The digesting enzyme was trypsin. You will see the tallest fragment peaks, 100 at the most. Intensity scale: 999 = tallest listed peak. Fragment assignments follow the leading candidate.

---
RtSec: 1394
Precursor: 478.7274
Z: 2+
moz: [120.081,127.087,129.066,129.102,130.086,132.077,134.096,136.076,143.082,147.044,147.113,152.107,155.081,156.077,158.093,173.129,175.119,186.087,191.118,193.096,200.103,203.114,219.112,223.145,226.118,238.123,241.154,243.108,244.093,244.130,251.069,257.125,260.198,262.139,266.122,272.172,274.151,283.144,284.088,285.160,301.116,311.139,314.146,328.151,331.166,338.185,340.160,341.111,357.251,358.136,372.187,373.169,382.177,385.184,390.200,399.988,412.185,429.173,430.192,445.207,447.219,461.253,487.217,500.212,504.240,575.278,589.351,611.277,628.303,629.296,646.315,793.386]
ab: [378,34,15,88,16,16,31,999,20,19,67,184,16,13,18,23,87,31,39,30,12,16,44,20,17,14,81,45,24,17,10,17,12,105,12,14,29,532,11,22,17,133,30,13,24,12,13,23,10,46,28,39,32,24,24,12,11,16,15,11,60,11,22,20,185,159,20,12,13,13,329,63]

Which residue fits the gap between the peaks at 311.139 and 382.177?
That is a gap of 71.038, so it matches alanine (A) (residue mass 71.037).

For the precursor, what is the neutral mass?
955.440 Da, which is the difference m/z − 1.00728 multiplied by 2.

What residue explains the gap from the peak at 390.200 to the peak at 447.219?
The observed gap, 57.019, agrees with the residue mass of glycine (G), 57.021.

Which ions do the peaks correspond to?
m/z 136.076: Imm-Y
m/z 283.144: a2
m/z 120.081: Imm-F
m/z 646.315: y7
m/z 504.240: y5
m/z 575.278: y6
m/z 311.139: b2
m/z 262.139: y2
m/z 129.102: y1-H2O
m/z 147.113: y1
m/z 793.386: y8
m/z 447.219: y4
m/z 358.136: internal GGQD
m/z 243.108: internal GGQ
m/z 219.112: internal FA
m/z 373.169: y3-NH3
m/z 191.118: internal FA-CO
m/z 382.177: b3
m/z 186.087: internal GQ
m/z 314.146: internal AGGQ
m/z 372.187: y3-H2O
m/z 244.093: internal QD
m/z 390.200: y3
m/z 487.217: y5-NH3
m/z 143.082: internal AA
m/z 158.093: internal GQ-CO
m/z 301.116: internal GQD
m/z 244.130: y2-H2O
m/z 257.125: internal AAGG
m/z 130.086: y1-NH3
m/z 430.192: y4-NH3
m/z 129.066: internal AG
m/z 628.303: y7-H2O
m/z 200.103: internal AAG

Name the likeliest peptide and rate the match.
YFAAGGQDK
Confidence in the match: 0.99

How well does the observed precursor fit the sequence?
The expected m/z is 478.7272, making the error +0.3 ppm.